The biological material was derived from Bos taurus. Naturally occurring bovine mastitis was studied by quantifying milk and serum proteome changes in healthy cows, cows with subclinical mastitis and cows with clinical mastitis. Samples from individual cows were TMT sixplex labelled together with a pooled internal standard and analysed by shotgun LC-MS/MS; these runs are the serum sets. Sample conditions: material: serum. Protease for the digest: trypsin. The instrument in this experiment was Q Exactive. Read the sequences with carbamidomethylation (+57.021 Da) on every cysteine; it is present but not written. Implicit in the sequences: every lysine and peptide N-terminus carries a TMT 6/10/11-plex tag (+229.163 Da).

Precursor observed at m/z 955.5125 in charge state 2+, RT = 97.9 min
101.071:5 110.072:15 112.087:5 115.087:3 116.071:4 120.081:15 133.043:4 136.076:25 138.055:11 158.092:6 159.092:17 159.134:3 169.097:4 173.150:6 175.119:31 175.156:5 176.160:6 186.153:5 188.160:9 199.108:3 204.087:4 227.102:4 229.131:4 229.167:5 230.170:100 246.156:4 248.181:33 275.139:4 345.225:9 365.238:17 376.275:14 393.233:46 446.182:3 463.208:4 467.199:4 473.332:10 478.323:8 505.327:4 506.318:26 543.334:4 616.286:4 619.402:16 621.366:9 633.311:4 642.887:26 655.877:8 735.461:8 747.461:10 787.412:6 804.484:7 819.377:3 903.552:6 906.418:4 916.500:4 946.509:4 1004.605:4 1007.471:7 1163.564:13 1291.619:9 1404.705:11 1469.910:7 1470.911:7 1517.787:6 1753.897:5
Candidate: YILQGVTSWGLGCAR
Probability correct: 0.99
Modifications: only the fixed ones | Calculated mass: 1909.0083 Da | From protein: Plasminogen (PLG, P06868) | Observed mass: 1909.010 Da
Peak labels: 101.071 imm Q | 112.087 imm R-NH3 | 133.043 imm C(cam) | 136.076 imm Y | 158.092 y1-NH3 | 159.092 imm W | 175.119 y1 | 229.131 y2-NH3 | 230.170 cleaved tag | 246.156 y2 | 365.238 a1 | 393.233 b1 | 446.182 y4-NH3 | 463.208 y4 | 478.323 a2 | 506.318 b2 | 616.286 y6-NH3 | 619.402 b3 | 633.311 y6 | 747.461 b4 | 804.484 b5 | 903.552 b6 | 906.418 y8 | 946.509 p-H2O++ | 1004.605 b7 | 1007.471 y9 | 1163.564 y11 | 1291.619 y12 | 1404.705 y13 | 1517.787 y14